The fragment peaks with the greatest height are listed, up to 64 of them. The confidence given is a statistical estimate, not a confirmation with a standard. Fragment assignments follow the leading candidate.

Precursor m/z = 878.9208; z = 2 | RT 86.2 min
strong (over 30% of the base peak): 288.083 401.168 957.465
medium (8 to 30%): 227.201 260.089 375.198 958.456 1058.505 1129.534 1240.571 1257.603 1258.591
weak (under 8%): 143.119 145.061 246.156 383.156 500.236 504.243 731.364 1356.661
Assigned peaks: 288.083 is b2, 401.168 is b3, 957.465 is y8, 1058.505 is y9, 1129.534 is y10, 1257.603 is y11, 260.089 is a2, 1240.571 is y11-NH3, 375.198 is y3, 246.156 is y2, 1356.661 is y12, 731.364 is y6, 504.243 is y4, 383.156 is b3-H2O, 145.061 is a1, 500.236 is b4
Proposed peptides:
1. (cam)-DDLVQATPENIEEAR - 55%
2. DD(cam)LVQATPENIEEAR - 10%
3. D(cam)DLVQATPENIEEAR - 10%
Precursor neutral mass: 1755.827 Da

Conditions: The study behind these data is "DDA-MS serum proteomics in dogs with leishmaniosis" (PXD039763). Sample origin: Canis lupus familiaris. Sample conditions: material: serum; extract: SCX elution 100 mM NH4HCO3. The peptides result from digestion with trypsin. The mass spectrometer used for acquisition was Q Exactive.